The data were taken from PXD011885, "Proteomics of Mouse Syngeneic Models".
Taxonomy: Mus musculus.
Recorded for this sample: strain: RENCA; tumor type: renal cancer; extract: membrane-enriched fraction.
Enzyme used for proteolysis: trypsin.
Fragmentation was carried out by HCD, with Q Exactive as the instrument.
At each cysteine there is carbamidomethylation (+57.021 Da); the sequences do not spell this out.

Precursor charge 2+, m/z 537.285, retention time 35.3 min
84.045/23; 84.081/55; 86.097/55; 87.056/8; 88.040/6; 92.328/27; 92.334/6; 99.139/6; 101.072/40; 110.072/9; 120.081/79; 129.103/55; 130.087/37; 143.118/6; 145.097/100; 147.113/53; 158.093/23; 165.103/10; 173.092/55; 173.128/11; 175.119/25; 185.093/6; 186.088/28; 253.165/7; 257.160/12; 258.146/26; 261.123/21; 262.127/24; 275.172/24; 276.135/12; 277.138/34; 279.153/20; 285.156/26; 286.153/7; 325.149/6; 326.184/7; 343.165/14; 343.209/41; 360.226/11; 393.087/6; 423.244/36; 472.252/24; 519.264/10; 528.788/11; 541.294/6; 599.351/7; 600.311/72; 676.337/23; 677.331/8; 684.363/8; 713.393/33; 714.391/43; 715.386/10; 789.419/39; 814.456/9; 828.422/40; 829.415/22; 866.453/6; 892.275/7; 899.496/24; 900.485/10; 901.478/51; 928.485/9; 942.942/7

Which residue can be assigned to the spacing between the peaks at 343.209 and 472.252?
Difference 129.043, in line with glutamate (E) (residue mass 129.043).

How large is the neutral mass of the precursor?
Computed: 1072.555 Da. Method: (m/z − 1.00728) × 2.

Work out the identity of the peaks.
175.119 y1 +R, 343.209 y3 +PA, 472.252 y4 +E, 600.311 y5 +Q, 713.393 y6 +I, 901.478 y8 +ST, 173.092 b2 +TA, 158.093 y1-NH3, 326.184 y3-NH3, 343.165 b4-H2O, 145.097 a2, 84.045 immonium E-H2O, 86.097 immonium L/I, 101.072 immonium Q

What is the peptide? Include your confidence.
TASTIQEPAR
ID confidence: near certain, 99%

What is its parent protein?
Uncharacterized protein C6orf47 homolog (D17h6s53e, Q9Z1R4), residues 95 to 104.

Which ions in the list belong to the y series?
y1, y3, y4, y5, y6 and y8.